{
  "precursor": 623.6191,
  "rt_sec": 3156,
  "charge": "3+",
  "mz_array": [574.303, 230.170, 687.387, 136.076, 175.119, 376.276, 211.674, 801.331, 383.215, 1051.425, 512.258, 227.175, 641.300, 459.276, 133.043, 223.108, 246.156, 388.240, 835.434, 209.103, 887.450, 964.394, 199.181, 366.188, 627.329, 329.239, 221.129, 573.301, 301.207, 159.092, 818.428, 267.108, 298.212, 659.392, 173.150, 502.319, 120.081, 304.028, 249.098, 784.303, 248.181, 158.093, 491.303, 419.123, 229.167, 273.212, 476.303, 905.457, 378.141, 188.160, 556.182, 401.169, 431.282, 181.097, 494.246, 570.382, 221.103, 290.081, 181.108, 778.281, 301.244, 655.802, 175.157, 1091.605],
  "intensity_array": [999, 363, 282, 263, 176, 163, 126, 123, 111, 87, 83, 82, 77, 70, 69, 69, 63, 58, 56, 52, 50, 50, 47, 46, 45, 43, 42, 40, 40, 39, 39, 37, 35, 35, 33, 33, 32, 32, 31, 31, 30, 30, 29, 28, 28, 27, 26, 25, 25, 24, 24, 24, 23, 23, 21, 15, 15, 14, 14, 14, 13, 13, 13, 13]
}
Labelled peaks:
| m/z | ion |
|---|---|
| 175.119 | y1 |
| 246.156 | y2 |
| 383.215 | y3 |
| 512.258 | y4 |
| 641.300 | y5 |
| 801.331 | y6 |
| 401.169 | y6 2+ |
| 964.394 | y7 |
| 1051.425 | y8 |
| 301.207 | b1 |
| 388.240 | b2 |
| 459.276 | b3 |
| 574.303 | b4 |
| 687.387 | b5 |
| 818.428 | b6 |
| 905.457 | b7 |
| 158.093 | y1-NH3 |
| 366.188 | y3-NH3 |
| 494.246 | y4-H2O |
| 784.303 | y6-NH3 |
| 887.450 | b7-H2O |
| 273.212 | a1 |
| 431.282 | a3 |
| 659.392 | a5 |
| 181.108 | HA-CO internal |
| 209.103 | HA internal |
| 249.098 | EH-H2O internal |
| 267.108 | EH internal |
| 290.081 | C[Carbamidomethyl]E internal |
| 419.123 | C[Carbamidomethyl]EE internal |
| 556.182 | C[Carbamidomethyl]EEH internal |
| 133.043 | imm. C(cam) |
| 136.076 | imm. Y |
| 230.170 | tag ion |
Candidate sequences:
- [TMT6plex]-ASADLMSYC[Carbamidomethyl]EEHAR (0.99)
Modified residues: a TMT 6/10/11-plex tag on the N-terminus and carbamidomethylation on C9
Precursor mass error: -2.2 ppm
Share of listed intensity explained: 74%
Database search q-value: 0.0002
Protein: Guanine nucleotide-binding protein G(I)/G(S)/G(O) subunit gamma-12 (Gng12, Q9DAS9)
Position in protein: 35-48
Taxon: Mus musculus
Precursor neutral mass: 1867.835 Da
Order not shown by the fragments: none

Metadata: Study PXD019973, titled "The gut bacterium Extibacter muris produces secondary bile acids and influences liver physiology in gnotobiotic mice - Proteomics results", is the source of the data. The sample derives from Mus musculus. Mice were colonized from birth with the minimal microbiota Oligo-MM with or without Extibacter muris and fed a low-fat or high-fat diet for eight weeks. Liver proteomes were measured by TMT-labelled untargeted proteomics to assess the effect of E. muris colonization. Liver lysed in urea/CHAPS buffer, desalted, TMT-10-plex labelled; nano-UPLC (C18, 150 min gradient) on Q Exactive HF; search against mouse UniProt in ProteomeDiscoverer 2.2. Recorded for this sample: material: liver. Protease: trypsin. Note that the instrument was Q Exactive HF.